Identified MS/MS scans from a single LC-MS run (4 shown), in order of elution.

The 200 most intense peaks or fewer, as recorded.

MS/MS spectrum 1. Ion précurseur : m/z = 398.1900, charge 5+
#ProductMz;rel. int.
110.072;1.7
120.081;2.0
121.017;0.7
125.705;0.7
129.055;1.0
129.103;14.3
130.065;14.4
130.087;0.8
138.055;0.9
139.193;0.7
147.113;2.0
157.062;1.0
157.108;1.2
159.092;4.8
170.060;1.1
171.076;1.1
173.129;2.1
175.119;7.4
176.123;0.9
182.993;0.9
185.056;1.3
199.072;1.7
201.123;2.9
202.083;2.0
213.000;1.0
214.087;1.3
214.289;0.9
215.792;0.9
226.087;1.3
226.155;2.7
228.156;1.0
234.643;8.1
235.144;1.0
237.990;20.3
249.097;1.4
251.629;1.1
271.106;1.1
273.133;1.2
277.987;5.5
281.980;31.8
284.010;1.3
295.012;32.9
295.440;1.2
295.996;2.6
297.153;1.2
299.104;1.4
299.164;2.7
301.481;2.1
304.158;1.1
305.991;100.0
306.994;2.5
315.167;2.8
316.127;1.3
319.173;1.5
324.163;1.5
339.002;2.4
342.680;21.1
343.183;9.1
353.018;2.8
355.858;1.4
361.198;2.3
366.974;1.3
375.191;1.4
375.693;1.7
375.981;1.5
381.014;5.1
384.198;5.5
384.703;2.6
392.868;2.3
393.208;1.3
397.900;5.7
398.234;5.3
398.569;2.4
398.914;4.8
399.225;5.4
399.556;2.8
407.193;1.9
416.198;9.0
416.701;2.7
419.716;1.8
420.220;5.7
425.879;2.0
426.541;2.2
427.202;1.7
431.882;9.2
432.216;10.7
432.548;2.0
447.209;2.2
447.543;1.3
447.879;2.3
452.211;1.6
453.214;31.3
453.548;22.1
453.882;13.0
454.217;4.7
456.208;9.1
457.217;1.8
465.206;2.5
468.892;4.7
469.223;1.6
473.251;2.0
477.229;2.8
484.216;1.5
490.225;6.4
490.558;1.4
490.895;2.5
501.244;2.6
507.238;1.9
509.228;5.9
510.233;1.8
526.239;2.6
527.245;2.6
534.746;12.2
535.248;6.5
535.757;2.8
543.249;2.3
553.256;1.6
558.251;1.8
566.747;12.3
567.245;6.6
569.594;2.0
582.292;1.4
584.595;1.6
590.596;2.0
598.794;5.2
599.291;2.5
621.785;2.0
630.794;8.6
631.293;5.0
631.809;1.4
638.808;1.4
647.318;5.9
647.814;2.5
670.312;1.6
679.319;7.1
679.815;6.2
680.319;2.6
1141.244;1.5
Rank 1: LSNWEPKDDAM(+15.99)SEHRR
Estimated probability: 90%
Precursor mass error: +6.2 ppm; Explained intensity: 41%; Organism: Homo sapiens; Neutral mass: 1985.914 Da
Marked peaks: 110.07 [imm. H], 157.11 [y1-H2O], 159.09 [imm. W], 173.13 [a2], 175.12 [y1], 176.12 [y1 iso1], 201.12 [b2], 234.64 [y3^2], 235.14 [y3^2 iso1], 297.15 [b3-H2O], 299.16 [y4^2], 301.48 [y7^3], 315.17 [b3], 342.68 [y5^2], 343.18 [y5^2 iso1], 384.20 [y6-CH4SO^2], 384.70 [y6-CH4SO^2 iso1], 407.19 [y6-H2O^2], 416.20 [y6^2], 416.70 [y6^2 iso1], 453.21 [y11^3], 453.55 [y11^3 iso1], 453.88 [y11^3 iso2], 454.22 [y11^3 iso3], 456.21 [internal PKDD], 473.25 [a4], 477.23 [y8-CH4SO^2], 484.22 [b4-NH3], 501.24 [b4], 509.23 [y8^2], 527.25 [internal PKDDA], 534.75 [y9-CH4SO^2], 535.25 [y9-CH4SO^2 iso1], 543.25 [b9^2], 558.25 [y13^3], 566.75 [y9^2], 567.25 [y9^2 iso1], 598.79 [y10-CH4SO^2], 599.29 [y10-CH4SO^2 iso1], 621.79 [y10-H2O^2], 630.79 [y10^2], 631.29 [y10^2 iso1], 647.32 [y11-CH4SO^2], 647.81 [y11-CH4SO^2 iso1], 670.31 [y11-H2O^2], 679.32 [y11^2], 679.82 [y11^2 iso1], 680.32 [y11^2 iso2]

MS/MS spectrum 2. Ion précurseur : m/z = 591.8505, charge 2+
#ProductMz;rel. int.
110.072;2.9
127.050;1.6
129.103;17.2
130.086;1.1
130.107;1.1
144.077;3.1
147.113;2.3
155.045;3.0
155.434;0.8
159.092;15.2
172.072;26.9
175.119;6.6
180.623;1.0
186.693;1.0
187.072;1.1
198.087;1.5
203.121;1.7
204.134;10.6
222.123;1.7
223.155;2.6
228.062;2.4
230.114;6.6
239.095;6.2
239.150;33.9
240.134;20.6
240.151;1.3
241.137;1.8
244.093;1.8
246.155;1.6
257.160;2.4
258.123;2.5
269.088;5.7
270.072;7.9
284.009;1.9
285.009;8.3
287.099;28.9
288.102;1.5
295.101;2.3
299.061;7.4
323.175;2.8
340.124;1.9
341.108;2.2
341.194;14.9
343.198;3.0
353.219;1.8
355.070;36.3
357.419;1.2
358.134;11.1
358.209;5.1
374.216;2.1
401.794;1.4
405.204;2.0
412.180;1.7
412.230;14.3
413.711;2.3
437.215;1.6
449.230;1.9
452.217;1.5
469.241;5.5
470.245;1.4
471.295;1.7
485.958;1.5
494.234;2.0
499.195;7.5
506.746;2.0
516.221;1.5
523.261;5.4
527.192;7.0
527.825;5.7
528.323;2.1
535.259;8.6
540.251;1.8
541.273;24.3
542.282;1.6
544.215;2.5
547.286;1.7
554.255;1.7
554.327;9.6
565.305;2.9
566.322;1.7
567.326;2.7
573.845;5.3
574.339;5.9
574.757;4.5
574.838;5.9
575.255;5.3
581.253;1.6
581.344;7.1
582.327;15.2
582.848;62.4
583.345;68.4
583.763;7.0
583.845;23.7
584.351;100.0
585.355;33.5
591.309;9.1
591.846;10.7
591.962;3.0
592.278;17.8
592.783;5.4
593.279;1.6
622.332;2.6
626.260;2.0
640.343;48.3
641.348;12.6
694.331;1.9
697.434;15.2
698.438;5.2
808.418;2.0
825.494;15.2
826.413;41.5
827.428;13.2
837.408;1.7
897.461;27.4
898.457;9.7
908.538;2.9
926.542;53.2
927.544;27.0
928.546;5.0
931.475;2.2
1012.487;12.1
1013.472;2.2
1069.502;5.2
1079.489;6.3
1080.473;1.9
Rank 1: QKTQIPLQAR
Estimated probability: 99%
Precursor mass error: -1.4 ppm; Explained intensity: 46%; Organism: Homo sapiens; Neutral mass: 1181.686 Da
Marked peaks: 175.12 [y1], 230.11 [internal TQ], 239.15 [b2-H2O], 240.13 [b2-NH3], 240.15 [b2-H2O iso1], 241.14 [b2-NH3 iso1], 246.16 [y2], 257.16 [b2], 343.20 [internal TQI], 358.21 [b3], 374.22 [y3], 469.24 [b4-NH3], 470.25 [b4-NH3 iso1], 471.30 [internal KTQI], 527.83 [y9^2], 528.32 [y9^2 iso1], 567.33 [y5-NH3], 581.34 [b5-H2O], 582.33 [b5-NH3], 582.85 [precursor-H2O^2], 583.35 [precursor-H2O^2 iso1], 583.85 [precursor-H2O^2 iso2], 584.35 [y5], 585.36 [y5 iso1], 697.43 [y6], 698.44 [y6 iso1], 825.49 [y7], 908.54 [y8-H2O], 926.54 [y8], 927.54 [y8 iso1], 928.55 [y8 iso2]

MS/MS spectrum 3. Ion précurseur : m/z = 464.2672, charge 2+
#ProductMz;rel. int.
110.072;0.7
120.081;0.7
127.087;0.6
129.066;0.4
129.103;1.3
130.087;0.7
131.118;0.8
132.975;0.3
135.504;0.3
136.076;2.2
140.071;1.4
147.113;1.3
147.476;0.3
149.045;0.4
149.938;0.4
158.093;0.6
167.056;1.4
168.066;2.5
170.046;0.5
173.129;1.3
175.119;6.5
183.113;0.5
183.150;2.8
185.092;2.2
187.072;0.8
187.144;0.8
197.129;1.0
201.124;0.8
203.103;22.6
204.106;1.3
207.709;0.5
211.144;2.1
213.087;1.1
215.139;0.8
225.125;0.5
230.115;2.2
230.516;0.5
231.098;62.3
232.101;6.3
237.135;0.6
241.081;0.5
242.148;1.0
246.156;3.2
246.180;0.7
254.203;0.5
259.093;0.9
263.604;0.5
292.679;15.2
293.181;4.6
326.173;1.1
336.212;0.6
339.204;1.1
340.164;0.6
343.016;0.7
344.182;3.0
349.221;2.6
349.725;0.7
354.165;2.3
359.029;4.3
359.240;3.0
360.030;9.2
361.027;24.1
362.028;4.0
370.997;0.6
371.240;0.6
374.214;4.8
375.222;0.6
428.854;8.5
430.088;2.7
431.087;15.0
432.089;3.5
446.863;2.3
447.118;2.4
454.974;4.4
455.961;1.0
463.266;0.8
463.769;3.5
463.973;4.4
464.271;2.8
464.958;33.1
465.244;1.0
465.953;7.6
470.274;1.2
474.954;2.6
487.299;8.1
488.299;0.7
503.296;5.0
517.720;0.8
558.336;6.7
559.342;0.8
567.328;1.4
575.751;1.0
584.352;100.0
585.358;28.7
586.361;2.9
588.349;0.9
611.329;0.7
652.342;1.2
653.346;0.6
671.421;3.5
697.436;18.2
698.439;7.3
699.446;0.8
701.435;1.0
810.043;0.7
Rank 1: TQ(+0.98)IPLQAR
Estimated probability: 99%
Precursor mass error: +1.4 ppm; Explained intensity: 61%; Organism: Homo sapiens; Neutral mass: 926.520 Da
Marked peaks: 158.09 [y1-NH3], 175.12 [y1], 183.15 [internal IP-CO], 203.10 [a2], 204.11 [a2 iso1], 211.14 [internal IP], 213.09 [b2-H2O], 231.10 [b2], 232.10 [b2 iso1], 242.15 [internal LQ], 246.16 [y2], 292.68 [y5^2], 293.18 [y5^2 iso1], 326.17 [b3-H2O], 339.20 [internal PLQ], 344.18 [b3], 349.22 [y6^2], 349.73 [y6^2 iso1], 374.21 [y3], 375.22 [y3 iso1], 470.27 [y4-NH3], 487.30 [y4], 488.30 [y4 iso1], 567.33 [y5-NH3], 584.35 [y5], 585.36 [y5 iso1], 586.36 [y5 iso2], 697.44 [y6], 698.44 [y6 iso1], 699.45 [y6 iso2]

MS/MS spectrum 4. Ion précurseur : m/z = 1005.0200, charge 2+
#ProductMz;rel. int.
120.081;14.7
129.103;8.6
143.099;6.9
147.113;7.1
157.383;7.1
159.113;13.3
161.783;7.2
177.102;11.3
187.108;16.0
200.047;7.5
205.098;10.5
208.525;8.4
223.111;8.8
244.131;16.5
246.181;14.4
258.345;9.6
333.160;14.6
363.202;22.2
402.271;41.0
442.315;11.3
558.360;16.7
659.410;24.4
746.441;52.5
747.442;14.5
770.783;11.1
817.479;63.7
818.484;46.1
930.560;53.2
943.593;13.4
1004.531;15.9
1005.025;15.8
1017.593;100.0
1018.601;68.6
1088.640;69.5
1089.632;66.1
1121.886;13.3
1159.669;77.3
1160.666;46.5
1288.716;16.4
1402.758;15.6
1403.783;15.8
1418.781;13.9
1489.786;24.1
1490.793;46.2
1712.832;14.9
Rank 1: SVGFQSNEAASLASTGVGVVK at M+1
Estimated probability: 90%
Explained intensity: 76%; Organism: Homo sapiens; Neutral mass: 2008.025 Da (M+1 peak)
Marked peaks: 120.08 [imm. F], 129.10 [y1-H2O], 147.11 [y1], 159.11 [a2], 177.10 [internal GF-CO], 187.11 [b2], 205.10 [internal GF], 244.13 [b3], 246.18 [y2], 402.27 [y4], 558.36 [y6], 659.41 [y7], 746.44 [y8], 747.44 [y8 iso1], 817.48 [y9], 818.48 [y9 iso1], 930.56 [y10], 1017.59 [y11], 1018.60 [y11 iso1], 1088.64 [y12], 1159.67 [y13], 1160.67 [y13 iso1], 1288.72 [y14], 1402.76 [y15], 1489.79 [y16], 1490.79 [y16 iso1]

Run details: The sample was obtained from Homo sapiens. Cleaved with trypsin. Precursor fragmentation: HCD.